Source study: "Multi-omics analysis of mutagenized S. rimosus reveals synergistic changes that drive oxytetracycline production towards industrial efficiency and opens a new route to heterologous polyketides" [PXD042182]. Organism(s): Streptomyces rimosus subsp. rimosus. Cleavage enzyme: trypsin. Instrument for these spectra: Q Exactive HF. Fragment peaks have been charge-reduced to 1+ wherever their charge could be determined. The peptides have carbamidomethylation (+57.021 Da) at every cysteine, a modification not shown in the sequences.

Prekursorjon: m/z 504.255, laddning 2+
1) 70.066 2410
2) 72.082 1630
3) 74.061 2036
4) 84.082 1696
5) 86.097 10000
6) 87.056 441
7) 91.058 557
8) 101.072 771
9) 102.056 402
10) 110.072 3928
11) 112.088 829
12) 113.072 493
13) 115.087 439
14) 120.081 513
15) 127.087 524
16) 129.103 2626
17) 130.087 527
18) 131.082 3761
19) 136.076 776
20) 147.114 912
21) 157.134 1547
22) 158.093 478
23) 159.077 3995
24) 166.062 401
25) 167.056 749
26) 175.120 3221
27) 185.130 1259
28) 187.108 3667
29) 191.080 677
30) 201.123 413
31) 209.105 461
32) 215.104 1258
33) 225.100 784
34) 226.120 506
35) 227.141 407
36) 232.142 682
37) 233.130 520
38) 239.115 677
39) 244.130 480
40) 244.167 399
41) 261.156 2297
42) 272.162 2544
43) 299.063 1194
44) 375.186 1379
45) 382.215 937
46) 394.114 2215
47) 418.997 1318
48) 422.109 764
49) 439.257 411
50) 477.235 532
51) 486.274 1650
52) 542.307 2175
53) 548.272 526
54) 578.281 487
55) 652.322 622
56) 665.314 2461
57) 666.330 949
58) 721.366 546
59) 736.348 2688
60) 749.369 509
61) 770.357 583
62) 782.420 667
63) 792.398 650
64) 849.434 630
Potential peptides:
  SALASTTDNK: 0.99
Mods: none; Formula: C40H70N12O18; Calculated mass: 1006.4931 Da; Cleavages seen: 7 of 9; From protein: HTH-type transcriptional regulator TtgW (ttgW3, A0ABY3YYS6); Organism: Streptomyces rimosus; Measured neutral mass: 1006.495 Da
Marked peaks:
mz,ion
86.097,immonium L/I
159.077,b2
131.082,a2
736.348,y7
129.103,y1-H2O
272.162,b3
665.314,y6
261.156,y2
74.061,immonium T
84.082,immonium K-NH3
147.114,y1
849.434,y8
477.235,y4
130.087,y1-NH3
578.281,y5
244.130,y2-NH3
87.056,immonium N
244.167,a3